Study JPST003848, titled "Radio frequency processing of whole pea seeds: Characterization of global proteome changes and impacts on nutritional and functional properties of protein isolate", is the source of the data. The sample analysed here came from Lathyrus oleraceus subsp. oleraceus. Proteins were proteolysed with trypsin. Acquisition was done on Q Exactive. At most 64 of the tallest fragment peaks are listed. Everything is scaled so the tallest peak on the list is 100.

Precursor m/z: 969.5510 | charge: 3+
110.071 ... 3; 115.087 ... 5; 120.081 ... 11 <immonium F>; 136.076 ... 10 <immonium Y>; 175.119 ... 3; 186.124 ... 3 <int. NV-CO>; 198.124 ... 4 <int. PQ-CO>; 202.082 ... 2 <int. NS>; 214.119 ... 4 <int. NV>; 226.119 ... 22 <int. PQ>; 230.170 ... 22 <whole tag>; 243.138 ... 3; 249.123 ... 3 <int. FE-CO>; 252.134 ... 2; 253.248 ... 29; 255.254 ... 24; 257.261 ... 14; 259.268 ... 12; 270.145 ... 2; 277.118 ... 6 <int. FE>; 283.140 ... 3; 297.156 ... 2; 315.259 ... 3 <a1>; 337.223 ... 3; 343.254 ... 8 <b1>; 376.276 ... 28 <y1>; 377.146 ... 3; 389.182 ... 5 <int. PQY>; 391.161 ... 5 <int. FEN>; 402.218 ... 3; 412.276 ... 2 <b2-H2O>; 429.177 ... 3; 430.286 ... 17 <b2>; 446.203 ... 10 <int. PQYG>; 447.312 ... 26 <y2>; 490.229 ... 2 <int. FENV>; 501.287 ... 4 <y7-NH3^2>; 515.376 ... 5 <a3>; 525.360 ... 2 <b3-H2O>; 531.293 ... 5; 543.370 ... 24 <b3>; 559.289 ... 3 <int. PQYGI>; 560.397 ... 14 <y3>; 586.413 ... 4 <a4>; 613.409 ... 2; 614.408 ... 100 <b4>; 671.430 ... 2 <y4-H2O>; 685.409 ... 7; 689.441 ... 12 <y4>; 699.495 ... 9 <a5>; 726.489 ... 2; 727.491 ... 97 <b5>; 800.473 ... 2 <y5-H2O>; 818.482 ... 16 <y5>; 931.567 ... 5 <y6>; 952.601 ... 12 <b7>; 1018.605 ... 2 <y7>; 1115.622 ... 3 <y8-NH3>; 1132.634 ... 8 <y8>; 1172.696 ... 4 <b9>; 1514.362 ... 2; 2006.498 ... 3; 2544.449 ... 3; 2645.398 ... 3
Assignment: (+229.16)-LSIAIPQYGIFENVNSLEELAK(+229.16) (prob. 99%)
Formula: C128[13C]8H218N28[15N]2O39; Theoretical neutral mass: 2905.6207 Da; Mass error: +3.6 ppm; Matched intensity: 79%; Bond coverage: 15 of 21; From protein: ATP phosphoribosyltransferase (KIW84_015875, A0A9D5H1A3); Protein positions: 227-248; Taxon: Pisum sativum; Order not shown by the fragments: P6-Q7, Y8-G9, I10-V14